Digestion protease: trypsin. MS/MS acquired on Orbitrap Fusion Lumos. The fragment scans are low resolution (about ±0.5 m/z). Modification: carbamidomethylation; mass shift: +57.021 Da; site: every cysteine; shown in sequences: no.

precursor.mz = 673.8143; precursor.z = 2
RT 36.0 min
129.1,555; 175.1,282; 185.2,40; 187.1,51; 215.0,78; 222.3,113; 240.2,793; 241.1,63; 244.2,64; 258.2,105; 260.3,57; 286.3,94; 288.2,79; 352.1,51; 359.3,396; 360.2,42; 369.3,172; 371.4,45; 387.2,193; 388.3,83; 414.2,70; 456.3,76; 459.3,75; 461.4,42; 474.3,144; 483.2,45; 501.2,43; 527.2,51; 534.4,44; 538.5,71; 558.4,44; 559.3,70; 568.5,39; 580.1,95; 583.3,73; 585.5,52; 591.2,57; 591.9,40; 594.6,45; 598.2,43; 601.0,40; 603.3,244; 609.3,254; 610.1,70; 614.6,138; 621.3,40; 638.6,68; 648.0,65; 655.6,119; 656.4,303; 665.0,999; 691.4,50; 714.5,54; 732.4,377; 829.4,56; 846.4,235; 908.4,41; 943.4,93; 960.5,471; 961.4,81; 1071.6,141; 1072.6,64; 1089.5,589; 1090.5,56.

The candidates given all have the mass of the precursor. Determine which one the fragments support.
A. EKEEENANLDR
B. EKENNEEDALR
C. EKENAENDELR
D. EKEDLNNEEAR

EKENNEEDALR, choice B. b and y ions matched: 7 for A, 13 for B, 11 for C and 7 for D.

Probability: 0.99
Fragment ions: 175.1: y1, 288.2: y2, 359.3: y3, 474.3: y4, 603.3: y5, 732.4: y6, 846.4: y7, 960.5: y8, 1089.5: y9, 609.3: y10^2, 258.2: b2, 387.2: b3, 501.2: b4, 456.3: y4-H2O, 829.4: y7-NH3, 943.4: y8-NH3, 1071.6: y9-H2O, 240.2: b2-H2O, 369.3: b3-H2O, 483.2: b4-H2O, 598.2: b5-NH3, 665.0: precursor-H2O^2, 360.2: y3 iso1, 961.4: y8 iso1, 1072.6: y9-H2O iso1, 1090.5: y9 iso1